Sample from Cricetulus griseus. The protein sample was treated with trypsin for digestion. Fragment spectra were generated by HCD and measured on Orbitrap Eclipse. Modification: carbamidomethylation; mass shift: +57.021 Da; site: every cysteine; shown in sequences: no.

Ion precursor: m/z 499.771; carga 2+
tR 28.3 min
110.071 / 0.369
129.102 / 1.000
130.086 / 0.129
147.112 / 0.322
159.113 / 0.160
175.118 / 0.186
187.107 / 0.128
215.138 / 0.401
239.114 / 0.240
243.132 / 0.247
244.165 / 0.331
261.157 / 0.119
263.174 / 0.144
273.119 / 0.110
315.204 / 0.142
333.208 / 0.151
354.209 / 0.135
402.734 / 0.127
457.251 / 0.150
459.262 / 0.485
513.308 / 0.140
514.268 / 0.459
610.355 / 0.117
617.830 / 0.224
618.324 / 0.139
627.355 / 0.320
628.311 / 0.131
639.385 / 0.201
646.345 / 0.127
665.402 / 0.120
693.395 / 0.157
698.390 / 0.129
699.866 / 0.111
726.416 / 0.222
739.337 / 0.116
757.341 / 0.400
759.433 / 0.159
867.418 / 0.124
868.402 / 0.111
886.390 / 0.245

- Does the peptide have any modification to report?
  No modification to report.

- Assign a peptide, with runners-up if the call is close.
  {"VSNALGPQGR": 0.99}

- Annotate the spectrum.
  y5 = 514.268 | y6 = 627.355 | y1 = 175.118 | a2 = 159.113 | y4 = 457.251 | y7 = 698.390 | b2 = 187.107

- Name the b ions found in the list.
  b2.

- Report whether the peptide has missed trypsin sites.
  No missed sites.

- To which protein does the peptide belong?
  Lysyl oxidase homolog 4 (Loxl4, A0A9J7FPG9), residues 146 to 155.